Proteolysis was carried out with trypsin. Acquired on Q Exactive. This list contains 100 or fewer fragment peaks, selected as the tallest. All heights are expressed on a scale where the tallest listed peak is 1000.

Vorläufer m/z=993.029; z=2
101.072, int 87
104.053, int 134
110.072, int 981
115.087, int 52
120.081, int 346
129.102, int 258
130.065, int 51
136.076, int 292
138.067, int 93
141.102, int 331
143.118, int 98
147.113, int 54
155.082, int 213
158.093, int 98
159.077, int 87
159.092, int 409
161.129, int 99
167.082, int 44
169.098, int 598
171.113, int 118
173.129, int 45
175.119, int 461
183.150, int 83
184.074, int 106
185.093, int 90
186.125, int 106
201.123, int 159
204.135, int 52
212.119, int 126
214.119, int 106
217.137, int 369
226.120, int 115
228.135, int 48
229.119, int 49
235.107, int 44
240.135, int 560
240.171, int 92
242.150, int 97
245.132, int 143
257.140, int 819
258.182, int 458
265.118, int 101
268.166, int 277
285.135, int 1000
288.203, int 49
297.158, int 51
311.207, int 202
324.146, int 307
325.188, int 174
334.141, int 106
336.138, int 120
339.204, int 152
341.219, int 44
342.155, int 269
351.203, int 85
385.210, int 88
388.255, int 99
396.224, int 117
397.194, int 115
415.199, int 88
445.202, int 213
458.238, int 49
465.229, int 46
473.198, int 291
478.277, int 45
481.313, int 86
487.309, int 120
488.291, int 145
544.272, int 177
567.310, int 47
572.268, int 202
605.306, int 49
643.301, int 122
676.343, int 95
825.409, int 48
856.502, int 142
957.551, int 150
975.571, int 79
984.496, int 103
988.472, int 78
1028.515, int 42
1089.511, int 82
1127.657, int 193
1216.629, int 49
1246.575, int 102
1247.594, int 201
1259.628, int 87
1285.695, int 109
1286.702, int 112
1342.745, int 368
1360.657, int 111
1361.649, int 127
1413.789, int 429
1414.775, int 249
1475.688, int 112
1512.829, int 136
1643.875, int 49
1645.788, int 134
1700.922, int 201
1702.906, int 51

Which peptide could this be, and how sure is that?
1. HFGMVAGGTGITPMLQVIR	almost certain

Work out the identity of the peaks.
101.07 is imm(Q), 104.05 is imm(M), 110.07 is imm(H), 120.08 is imm(F), 158.09 is y1-NH3, 175.12 is y1, 228.14 is int VAG, 257.14 is a2, 285.14 is b2, 288.20 is y2, 324.15 is b3-H2O, 336.14 is int FGM, 341.22 is int LQV, 342.16 is b3, 445.20 is a4, 473.20 is b4, 544.27 is a5, 572.27 is b5, 643.30 is b6, 856.50 is y7, 957.55 is y8, 984.50 is p-NH3^2, 1028.52 is b11, 1127.66 is y10, 1342.75 is y13, 1413.79 is y14, 1512.83 is y15, 1643.88 is y16, 1700.92 is y17